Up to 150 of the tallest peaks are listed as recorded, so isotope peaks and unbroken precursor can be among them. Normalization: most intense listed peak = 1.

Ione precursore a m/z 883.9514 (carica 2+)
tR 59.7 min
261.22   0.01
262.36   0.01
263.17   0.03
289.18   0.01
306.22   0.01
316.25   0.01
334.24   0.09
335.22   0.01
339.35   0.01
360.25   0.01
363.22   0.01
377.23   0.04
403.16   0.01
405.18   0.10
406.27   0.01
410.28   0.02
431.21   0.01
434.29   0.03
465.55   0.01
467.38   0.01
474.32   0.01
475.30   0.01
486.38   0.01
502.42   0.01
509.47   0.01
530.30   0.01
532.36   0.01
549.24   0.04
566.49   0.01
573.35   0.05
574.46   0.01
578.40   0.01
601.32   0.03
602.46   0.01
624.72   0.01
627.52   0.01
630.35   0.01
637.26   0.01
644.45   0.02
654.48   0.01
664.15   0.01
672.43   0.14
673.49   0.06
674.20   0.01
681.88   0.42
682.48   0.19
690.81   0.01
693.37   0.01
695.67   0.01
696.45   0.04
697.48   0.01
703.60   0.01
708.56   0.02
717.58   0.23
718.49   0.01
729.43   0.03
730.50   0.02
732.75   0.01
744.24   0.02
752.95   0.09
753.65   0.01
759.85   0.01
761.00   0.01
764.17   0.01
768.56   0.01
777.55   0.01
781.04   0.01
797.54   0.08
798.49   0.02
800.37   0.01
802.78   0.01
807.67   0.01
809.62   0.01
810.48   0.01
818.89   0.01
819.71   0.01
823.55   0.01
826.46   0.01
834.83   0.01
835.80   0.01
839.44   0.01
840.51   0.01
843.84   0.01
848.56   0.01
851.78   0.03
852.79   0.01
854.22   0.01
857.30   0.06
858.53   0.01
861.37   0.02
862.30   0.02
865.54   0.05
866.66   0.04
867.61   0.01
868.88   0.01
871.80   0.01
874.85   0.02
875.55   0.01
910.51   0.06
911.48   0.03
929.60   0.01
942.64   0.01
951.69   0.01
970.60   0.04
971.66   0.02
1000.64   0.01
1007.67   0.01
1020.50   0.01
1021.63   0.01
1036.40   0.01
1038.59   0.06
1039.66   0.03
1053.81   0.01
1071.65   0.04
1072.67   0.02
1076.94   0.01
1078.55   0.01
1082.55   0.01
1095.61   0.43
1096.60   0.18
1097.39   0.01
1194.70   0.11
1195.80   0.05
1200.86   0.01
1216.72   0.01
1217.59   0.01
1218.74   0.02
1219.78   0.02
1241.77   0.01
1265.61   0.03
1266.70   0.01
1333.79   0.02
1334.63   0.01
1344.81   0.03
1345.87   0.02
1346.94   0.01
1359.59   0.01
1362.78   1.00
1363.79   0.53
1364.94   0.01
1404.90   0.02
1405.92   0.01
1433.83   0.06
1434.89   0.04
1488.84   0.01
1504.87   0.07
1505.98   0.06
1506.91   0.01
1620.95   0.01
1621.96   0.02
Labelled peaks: y4 434.29 | y5 549.24 | y6 696.45 | y7 797.54 | y8 910.51 | y9 1038.59 | y10 1095.61 | y11 1194.70 | y12 1265.61 | y13 1362.78 | y13++ 681.88 | y14 1433.83 | y14++ 717.58 | y15 1504.87 | y15++ 752.95 | b2 263.17 | b3 334.24 | b4 405.18 | b6 573.35 | b7 672.43 | b8 729.43 | b10 970.60 | b11 1071.65 | b12 1218.74 | b13 1333.79 | b14 1404.90 | y13-H2O 1344.81 | y14-H2O++ 708.56 | a4 377.23 | b4 M+1 406.27 | b6 M+1 574.46 | b7 M+1 673.49 | y6 M+1 697.48 | b8 M+1 730.50 | y7 M+1 798.49 | y8 M+1 911.48 | b10 M+1 971.66 | y9 M+1 1039.66 | b11 M+1 1072.67 | y10 M+1 1096.60 | y11 M+1 1195.80 | y12 M+1 1266.70 | b13 M+1 1334.63 | y13-H2O M+1 1345.87 | y13 M+1 1363.79 | b14 M+1 1405.92 | y14 M+1 1434.89
Possible sequences:
  YVAAPAVGQLTFDATDK (99%)
Calculated monoisotopic mass: 1765.8887 Da
Precursor error: -0.2 ppm
Explained intensity: 78%
Backbone bonds with an ion: 13 of 16
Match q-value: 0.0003
Organism: Clostridioides difficile

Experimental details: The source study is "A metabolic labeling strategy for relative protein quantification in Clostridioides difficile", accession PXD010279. Taxonomy: Clostridioides difficile 630. Recorded for this sample: strain: 630Δerm; material: cells; extract: cytosolic protein fraction; medium: brain heart infusion (BHI) complex medium; time: late exponential phase; internal standard: 15N-labelled cells grown on 15N-CDCM. The sample was digested using trypsin. Data were collected with CID fragmentation on LTQ Orbitrap Velos. The fragment scans are low resolution (about ±0.5 m/z).